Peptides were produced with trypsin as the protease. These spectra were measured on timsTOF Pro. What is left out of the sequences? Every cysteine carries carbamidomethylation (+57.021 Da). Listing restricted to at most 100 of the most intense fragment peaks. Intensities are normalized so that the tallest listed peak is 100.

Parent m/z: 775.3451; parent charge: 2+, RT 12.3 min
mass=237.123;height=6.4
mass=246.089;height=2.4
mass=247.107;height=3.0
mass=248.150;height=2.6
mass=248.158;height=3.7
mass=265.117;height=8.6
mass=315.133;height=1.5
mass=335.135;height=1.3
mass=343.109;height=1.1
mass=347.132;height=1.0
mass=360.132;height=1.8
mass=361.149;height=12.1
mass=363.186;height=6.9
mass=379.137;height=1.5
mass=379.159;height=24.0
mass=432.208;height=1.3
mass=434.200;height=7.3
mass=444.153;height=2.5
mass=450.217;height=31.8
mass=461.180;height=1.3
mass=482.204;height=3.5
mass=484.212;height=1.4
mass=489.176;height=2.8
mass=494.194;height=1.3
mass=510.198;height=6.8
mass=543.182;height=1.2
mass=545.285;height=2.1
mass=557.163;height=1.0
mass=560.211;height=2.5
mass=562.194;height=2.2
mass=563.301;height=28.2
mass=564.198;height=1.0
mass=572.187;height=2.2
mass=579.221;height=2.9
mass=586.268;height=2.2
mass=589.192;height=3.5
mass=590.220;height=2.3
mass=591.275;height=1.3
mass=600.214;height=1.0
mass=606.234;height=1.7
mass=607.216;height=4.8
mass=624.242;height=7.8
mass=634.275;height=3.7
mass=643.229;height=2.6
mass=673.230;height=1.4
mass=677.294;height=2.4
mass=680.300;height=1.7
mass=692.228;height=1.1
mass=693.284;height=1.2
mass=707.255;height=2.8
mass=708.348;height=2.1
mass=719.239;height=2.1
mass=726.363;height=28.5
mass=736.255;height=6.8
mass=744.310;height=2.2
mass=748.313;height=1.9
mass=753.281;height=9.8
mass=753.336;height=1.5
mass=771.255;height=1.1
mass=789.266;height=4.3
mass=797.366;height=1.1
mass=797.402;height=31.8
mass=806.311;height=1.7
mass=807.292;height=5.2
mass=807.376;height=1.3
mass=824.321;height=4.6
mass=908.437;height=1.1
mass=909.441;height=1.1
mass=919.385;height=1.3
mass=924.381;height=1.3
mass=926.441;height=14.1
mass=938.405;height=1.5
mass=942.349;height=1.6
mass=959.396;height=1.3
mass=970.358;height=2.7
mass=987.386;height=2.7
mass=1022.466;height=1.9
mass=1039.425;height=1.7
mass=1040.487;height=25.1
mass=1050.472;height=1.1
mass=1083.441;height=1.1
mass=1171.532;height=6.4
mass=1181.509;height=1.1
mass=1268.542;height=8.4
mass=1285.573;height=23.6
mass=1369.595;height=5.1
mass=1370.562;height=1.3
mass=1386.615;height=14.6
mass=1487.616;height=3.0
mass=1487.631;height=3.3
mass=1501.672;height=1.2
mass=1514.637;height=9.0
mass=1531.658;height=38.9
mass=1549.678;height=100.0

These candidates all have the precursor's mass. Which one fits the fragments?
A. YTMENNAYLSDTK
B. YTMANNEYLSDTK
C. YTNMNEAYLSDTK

(C)

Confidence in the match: 99%
Assigned peaks: 248.158 -> y2, 363.186 -> y3, 450.217 -> y4, 563.301 -> y5, 726.363 -> y6, 797.402 -> y7, 926.441 -> y8, 1040.487 -> y9, 1171.532 -> y10, 586.268 -> y10(2+), 1285.573 -> y11, 1386.615 -> y12, 265.117 -> b2, 379.159 -> b3, 510.198 -> b4, 624.242 -> b5, 753.281 -> b6, 824.321 -> b7, 987.386 -> b8, 432.208 -> y4-H2O, 545.285 -> y5-H2O, 708.348 -> y6-H2O, 908.437 -> y8-H2O, 1022.466 -> y9-H2O, 1268.542 -> y11-NH3, 1369.595 -> y12-NH3, 247.107 -> b2-H2O, 361.149 -> b3-H2O, 606.234 -> b5-H2O, 607.216 -> b5-NH3, 736.255 -> b6-NH3, 806.311 -> b7-H2O, 807.292 -> b7-NH3, 970.358 -> b8-NH3, 1083.441 -> b9-NH3, 237.123 -> a2, 482.204 -> a4, 959.396 -> a8, 1549.678 -> precursor, 246.089 -> int. NM, 360.132 -> int. NMN, 461.180 -> int. TNMN, 489.176 -> int. NMNE, 909.441 -> y8-H2O 13C